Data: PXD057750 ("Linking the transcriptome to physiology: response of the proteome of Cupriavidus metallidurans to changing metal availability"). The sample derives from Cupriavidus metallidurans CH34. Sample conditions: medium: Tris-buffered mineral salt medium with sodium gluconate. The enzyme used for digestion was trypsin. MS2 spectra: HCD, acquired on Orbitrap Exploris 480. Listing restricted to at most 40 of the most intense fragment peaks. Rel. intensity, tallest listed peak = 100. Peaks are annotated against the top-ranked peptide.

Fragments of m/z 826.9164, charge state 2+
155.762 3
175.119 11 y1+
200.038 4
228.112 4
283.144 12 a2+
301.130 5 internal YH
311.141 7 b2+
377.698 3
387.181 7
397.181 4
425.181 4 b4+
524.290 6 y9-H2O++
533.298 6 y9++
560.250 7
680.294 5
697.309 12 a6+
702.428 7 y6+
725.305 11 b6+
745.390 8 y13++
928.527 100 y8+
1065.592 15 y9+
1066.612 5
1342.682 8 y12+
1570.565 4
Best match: YFGGYHPEMGLLLR (prob. 99%)
Chemical formula: C78H113N19O19S | Monoisotopic mass: 1651.8181 Da | Mass error: +0.1 ppm | Bond coverage: 7 of 13 | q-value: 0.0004 | Protein: Leucine/isoleucine/valine transporter subunit, periplasmic-binding component of ABC superfamily (livK1, Q1LKG9) | Position in protein: 227-240 | Order taken from the database: P7-E8, M9-L13